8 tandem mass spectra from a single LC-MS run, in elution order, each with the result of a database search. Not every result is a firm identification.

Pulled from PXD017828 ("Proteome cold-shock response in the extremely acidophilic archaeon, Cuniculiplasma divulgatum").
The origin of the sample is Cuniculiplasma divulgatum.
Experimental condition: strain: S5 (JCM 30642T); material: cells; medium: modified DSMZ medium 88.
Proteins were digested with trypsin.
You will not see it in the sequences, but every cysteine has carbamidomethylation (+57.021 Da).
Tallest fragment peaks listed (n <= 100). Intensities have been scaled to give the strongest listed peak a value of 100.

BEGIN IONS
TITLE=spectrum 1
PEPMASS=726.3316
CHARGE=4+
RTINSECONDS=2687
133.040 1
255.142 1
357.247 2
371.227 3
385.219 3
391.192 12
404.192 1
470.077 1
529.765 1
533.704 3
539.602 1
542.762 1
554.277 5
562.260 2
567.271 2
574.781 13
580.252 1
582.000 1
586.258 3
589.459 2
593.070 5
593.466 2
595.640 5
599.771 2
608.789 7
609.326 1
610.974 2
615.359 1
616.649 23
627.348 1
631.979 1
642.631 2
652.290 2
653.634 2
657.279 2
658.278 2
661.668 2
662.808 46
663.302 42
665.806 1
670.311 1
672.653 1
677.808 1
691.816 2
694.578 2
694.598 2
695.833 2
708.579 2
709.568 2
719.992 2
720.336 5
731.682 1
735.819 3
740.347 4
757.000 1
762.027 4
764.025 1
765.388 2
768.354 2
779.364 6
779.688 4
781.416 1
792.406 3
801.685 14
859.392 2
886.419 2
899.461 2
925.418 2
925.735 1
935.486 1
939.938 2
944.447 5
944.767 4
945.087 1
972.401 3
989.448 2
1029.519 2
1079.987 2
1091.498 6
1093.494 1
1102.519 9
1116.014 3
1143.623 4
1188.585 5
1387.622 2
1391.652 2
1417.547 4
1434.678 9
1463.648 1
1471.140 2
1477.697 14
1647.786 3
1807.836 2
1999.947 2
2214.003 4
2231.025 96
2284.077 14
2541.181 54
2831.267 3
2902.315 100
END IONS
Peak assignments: 695.83 is y12++ | 708.58 is y25++++ | 925.42 is y24+++ | 939.94 is y17++ | 1091.50 is y9 | 1387.62 is y24++ | 1477.70 is y13 | 1647.79 is y15 | 1807.84 is y16 | 2831.27 is y25 | 2902.32 is precursor
Proposed peptide: AGDQELHICACGLSGNKPYCDGSHKK - 0.90
Source protein: CDGSH-type zinc finger domain protein (CPM_0280, A0A1N5SPP9)
Precursor neutral mass: 2901.297 Da

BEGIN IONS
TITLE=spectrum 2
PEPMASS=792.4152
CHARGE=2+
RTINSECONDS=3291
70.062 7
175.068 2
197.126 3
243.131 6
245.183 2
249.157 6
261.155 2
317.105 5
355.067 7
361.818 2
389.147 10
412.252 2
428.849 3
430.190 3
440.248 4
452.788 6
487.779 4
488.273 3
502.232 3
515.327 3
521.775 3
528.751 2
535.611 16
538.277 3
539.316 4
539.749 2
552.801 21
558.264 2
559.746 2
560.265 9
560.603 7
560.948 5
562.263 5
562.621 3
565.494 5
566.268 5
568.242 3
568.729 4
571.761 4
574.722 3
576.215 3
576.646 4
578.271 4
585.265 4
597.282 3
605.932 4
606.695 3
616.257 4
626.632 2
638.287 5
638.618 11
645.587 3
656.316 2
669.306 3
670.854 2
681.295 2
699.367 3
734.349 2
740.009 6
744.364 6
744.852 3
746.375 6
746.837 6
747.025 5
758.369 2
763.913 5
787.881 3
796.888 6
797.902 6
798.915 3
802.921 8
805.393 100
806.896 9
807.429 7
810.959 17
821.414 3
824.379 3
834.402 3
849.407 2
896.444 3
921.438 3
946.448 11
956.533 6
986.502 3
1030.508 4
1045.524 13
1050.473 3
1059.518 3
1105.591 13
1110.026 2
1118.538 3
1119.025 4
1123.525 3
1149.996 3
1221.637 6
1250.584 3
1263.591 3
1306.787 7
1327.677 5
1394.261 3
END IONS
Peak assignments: 440.25 is b5 | 539.32 is b6 | 670.85 is y12++ | 699.37 is y13++ | 746.38 is y6 | 946.45 is y8 | 1045.52 is y9
Proposed peptide: VSGPVVVAEDIENQK - 0.90
Source protein: A-type ATP synthase subunit A (atpA, A0A1N5S1F9)
Precursor neutral mass: 1582.816 Da

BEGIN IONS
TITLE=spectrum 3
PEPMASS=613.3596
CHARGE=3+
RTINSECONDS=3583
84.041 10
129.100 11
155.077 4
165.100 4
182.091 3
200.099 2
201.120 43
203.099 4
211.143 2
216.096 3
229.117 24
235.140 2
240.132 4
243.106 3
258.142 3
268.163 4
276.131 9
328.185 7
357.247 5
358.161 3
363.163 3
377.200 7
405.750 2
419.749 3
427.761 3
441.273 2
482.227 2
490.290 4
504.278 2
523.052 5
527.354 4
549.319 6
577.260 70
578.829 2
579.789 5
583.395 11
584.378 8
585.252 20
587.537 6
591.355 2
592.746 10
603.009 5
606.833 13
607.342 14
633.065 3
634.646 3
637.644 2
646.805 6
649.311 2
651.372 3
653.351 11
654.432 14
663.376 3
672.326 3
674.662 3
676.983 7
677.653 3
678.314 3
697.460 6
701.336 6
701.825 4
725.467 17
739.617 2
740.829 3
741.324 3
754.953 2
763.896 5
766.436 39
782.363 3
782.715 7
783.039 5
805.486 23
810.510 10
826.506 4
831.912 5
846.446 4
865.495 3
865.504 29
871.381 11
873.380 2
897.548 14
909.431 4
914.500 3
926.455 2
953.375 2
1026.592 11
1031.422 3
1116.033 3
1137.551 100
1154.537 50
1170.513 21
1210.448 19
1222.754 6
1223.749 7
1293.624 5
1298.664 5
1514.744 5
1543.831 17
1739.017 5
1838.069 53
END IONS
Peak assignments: 201.12 is a2 | 229.12 is b2 | 527.35 is y5 | 584.38 is y6 | 697.46 is y7 | 754.95 is y15++ | 805.49 is y16++ | 826.51 is y8 | 1222.75 is y12 | 1223.75 is y12 isotope | 1739.02 is y17 | 1838.07 is precursor
Proposed peptide: VETTGKPLSVELGPGLLK - 0.90
Source protein: A-type ATP synthase subunit A (atpA, A0A1N5S1F9)
Precursor neutral mass: 1837.057 Da

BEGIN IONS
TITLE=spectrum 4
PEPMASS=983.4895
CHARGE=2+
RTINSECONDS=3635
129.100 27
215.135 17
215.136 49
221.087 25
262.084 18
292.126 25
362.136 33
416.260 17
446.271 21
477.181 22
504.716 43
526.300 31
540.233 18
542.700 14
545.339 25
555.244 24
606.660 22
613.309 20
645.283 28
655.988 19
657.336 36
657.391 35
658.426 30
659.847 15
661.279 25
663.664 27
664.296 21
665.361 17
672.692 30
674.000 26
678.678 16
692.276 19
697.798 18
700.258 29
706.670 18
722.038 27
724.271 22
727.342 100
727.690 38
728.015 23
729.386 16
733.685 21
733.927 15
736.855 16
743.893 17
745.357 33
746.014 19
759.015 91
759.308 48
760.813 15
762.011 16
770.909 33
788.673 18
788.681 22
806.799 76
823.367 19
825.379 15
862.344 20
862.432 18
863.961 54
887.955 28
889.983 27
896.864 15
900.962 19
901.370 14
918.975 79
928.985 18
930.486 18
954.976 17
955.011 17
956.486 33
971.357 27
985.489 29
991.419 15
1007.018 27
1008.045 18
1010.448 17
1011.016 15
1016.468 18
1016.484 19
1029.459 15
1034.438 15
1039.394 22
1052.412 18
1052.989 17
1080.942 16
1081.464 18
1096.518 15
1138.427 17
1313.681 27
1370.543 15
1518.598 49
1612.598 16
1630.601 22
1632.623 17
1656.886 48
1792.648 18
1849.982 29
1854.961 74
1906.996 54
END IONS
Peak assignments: 262.08 is b2 | 446.27 is y4 | 545.34 is y5 | 658.43 is y6
Proposed peptide: NM(ox)ITGTSQADAAMLVISAR - 0.40 / NMITGTSQADAAM(ox)LVISAR - 0.15
Precursor neutral mass: 1964.964 Da

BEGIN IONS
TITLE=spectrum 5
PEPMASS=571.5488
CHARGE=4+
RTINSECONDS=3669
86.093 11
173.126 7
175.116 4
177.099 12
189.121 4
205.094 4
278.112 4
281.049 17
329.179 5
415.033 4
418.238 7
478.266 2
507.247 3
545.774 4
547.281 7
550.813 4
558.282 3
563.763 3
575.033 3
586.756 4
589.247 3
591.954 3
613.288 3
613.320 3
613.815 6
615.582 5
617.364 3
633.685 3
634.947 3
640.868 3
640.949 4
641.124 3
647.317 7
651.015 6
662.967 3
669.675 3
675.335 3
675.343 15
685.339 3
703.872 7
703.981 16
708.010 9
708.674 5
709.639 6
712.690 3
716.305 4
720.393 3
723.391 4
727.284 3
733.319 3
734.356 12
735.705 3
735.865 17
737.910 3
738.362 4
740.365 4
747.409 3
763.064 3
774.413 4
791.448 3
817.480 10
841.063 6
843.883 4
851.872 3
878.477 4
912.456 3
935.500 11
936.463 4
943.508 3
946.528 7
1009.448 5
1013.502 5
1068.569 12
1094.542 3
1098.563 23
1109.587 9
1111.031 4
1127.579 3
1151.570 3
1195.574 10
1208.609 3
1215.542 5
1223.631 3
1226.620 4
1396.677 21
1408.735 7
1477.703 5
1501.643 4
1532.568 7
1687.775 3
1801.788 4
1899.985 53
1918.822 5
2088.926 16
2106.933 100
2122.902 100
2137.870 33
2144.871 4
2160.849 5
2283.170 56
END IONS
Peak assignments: no ion series assigned
Proposed peptide: unidentified
Precursor neutral mass: 2282.166 Da

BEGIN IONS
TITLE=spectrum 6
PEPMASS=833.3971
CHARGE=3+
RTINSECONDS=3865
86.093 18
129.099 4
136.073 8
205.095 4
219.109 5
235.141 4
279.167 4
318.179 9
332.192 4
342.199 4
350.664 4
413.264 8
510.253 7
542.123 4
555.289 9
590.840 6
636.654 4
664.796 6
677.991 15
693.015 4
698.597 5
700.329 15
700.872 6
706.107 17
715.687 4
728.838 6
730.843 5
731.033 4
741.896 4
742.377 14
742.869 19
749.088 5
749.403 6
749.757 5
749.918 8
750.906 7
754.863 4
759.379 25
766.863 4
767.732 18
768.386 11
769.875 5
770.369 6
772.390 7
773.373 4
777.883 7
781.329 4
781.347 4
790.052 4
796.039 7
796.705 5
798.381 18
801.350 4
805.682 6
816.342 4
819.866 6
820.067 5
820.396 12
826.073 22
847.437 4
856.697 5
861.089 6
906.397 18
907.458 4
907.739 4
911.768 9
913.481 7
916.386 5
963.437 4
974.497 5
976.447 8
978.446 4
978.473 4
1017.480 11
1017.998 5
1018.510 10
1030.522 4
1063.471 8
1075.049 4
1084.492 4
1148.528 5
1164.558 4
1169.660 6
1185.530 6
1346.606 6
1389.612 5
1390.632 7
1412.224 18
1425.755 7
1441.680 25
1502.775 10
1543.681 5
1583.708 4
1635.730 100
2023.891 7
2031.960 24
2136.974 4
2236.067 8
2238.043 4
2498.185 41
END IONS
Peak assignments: no ion series assigned
Proposed peptide: unidentified
Precursor neutral mass: 2497.169 Da

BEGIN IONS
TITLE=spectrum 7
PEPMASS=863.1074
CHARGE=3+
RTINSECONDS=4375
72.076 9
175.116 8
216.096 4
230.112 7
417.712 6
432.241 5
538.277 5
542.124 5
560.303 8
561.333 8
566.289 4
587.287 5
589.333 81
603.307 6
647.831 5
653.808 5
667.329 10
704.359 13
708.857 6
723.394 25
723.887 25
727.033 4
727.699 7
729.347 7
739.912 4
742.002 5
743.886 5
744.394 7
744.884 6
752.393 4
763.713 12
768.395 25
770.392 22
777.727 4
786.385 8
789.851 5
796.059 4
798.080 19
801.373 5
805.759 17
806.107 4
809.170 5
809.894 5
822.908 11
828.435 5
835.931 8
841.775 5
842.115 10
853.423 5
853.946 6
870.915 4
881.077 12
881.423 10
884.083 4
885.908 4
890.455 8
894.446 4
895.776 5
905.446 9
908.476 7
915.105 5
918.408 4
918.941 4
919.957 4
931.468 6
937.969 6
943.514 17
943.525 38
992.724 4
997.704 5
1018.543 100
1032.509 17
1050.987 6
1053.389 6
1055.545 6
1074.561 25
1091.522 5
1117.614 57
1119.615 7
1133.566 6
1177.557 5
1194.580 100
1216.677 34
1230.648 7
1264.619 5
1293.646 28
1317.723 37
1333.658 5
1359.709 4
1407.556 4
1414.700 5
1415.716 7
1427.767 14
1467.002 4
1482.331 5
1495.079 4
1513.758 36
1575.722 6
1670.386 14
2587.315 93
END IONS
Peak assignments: 175.12 is y1 | 729.35 is b7 | 828.44 is b8 | 943.53 is y8 | 1074.56 is y9 | 1230.65 is y11 | 1359.71 is y12 | 1414.70 is b14 | 1513.76 is b15 | 2587.32 is precursor
Proposed peptide: AVDGCIIVVDSVEGVMPQTETVIR - 0.90
Source protein: Elongation factor 2 (fusA, A0A1N5VJN9)
Precursor neutral mass: 2586.300 Da

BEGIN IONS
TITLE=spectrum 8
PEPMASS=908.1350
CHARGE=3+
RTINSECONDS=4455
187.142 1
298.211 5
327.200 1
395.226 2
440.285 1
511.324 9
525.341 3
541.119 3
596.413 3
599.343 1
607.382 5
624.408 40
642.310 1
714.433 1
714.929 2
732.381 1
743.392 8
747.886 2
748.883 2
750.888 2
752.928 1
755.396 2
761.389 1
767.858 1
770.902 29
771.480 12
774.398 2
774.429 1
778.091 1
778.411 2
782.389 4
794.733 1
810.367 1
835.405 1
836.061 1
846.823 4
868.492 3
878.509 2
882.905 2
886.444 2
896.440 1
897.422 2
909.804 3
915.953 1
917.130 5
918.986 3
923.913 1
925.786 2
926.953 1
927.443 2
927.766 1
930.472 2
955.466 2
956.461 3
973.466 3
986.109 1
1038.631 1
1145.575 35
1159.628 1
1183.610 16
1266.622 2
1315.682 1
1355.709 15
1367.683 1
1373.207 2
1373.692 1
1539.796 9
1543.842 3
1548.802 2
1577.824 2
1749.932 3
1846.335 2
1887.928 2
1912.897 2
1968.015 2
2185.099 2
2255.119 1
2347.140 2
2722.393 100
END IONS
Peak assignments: 327.20 is b3 | 642.31 is b6 | 755.40 is b7 | 761.39 is y15-H2O++ | 886.44 is b8 | 918.99 is y18++ | 955.47 is b9-H2O | 973.47 is b9 | 1145.58 is y11 | 1183.61 is b11 | 1355.71 is y13 | 1367.68 is b13 | 1539.80 is y15 | 1577.82 is b15 | 1749.93 is y17 | 1968.02 is y19 | 2722.39 is precursor
Proposed peptide: VLNAEDIMSPIPSPLPEDLDVASATK - 0.90
Source protein: CBS domain protein (CPM_1137, A0A1N5UWN0)
Precursor neutral mass: 2721.383 Da